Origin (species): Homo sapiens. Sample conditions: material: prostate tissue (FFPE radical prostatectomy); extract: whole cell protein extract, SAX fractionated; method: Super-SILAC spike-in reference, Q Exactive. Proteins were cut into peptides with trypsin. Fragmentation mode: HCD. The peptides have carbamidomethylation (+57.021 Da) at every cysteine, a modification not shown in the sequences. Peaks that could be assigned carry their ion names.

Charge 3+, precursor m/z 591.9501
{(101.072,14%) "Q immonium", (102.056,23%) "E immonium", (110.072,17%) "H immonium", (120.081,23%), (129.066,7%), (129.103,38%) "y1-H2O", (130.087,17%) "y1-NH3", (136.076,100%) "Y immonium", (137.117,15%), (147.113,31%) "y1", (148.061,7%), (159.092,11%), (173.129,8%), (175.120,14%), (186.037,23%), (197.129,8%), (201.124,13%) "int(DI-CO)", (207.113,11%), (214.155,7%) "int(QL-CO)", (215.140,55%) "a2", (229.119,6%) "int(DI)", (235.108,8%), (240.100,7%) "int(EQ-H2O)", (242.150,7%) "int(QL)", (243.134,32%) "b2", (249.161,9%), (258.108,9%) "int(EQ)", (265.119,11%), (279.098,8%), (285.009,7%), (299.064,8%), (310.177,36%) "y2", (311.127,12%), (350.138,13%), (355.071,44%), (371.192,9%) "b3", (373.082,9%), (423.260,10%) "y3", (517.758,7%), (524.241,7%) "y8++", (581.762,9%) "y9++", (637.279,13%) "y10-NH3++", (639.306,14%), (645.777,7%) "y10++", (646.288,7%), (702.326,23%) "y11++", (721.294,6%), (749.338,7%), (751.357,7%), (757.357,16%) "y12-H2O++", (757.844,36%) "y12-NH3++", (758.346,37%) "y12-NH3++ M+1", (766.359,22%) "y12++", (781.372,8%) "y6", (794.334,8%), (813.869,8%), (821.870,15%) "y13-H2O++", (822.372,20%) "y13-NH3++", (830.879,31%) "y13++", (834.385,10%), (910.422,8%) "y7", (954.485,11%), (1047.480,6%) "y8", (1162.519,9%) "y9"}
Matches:
1) IEQLQN(deam)HENEDIYK (confidence 0.90)
2) IEQLQ(deam)NHENEDIYK (confidence 0.10)
Positional isomers that this scan does not fully resolve.
Error: +3.8 ppm
Explained intensity: 67%
From protein: Importin subunit alpha-3 (KPNA4, O00629)
Position in protein: 462-475
Residues the ladder does not order: N9-D11